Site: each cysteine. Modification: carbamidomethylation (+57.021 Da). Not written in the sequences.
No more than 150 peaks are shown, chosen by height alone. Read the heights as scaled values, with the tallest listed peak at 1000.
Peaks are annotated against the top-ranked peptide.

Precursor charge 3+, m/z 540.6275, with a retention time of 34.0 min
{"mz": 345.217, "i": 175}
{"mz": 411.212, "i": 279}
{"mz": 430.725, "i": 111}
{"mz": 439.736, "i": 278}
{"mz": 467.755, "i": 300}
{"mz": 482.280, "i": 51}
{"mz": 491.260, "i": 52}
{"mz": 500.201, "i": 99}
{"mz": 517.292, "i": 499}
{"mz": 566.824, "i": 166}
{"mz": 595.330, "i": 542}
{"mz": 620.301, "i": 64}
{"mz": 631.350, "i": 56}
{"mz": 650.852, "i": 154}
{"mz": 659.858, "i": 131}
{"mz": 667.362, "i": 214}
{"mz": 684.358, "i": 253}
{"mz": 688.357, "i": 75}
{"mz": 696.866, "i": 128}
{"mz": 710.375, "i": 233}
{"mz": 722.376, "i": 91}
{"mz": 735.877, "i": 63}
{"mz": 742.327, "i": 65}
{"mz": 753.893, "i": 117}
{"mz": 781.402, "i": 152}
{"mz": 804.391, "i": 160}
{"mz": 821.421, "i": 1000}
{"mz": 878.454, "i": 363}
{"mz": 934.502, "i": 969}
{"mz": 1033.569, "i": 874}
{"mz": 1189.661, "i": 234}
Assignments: y6²⁺ at 411.212; y7²⁺ at 467.755; y4 at 482.280; y8²⁺ at 517.292; y9²⁺ at 566.824; y10²⁺ at 595.330; y11-H2O²⁺ at 650.852; y11²⁺ at 659.858; y5 at 684.358; y12²⁺ at 710.375; y13²⁺ at 753.893; y6-NH3 at 804.391; y6 at 821.421; y7 at 934.502; y8 at 1033.569; y10 at 1189.661
Candidate sequences:
1. LSTEGVVIHW[Oxidation]HGIR, probability 85%
2. anything else, probability 15%
Molecular formula: C73H114N22O20
Precursor error: +1.7 ppm
Precursor neutral mass: 1618.861 Da

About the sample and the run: The sample material stems from Arabidopsis thaliana. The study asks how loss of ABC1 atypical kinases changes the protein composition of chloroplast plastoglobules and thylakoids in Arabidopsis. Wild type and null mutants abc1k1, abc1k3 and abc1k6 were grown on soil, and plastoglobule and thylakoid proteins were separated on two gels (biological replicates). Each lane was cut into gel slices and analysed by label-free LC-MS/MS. Recorded for this sample: strain: Col-0; time: 2.5 weeks growth; medium: soil, 16 hour photoperiod. Enzymatic digestion was performed using trypsin. MS instrument: Q Exactive.